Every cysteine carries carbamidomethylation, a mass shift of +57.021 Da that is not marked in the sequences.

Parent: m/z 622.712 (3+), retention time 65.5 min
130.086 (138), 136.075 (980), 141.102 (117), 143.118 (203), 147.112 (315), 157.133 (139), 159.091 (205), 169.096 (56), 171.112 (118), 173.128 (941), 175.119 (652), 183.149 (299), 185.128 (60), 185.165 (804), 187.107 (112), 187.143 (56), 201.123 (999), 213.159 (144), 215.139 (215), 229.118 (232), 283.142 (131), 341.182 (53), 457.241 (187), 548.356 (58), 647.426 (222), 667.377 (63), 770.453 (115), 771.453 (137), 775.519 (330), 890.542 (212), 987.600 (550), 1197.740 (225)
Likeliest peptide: LVDGKGVPIPN[Deamidated]KVIFIR (confidence 99%)
Chemical formula: C88H148N22O22
Monoisotopic mass: 1865.1139 Da
Intensity explained: 36%
Precursor neutral mass: 1865.114 Da
Assignments:
185.165: a2
175.119: y1
987.600: y8
775.519: y6
1197.740: y10
647.426: y5
890.542: y7
213.159: b2
548.356: y4
341.182: internal PN[Deamidated]K

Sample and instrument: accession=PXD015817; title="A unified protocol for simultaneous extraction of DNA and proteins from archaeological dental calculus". The sample was sourced from Homo sapiens. Conditions of this sample: material: archaeological dental calculus. The proteins were cleaved with trypsin. Analysis was carried out on Q Exactive.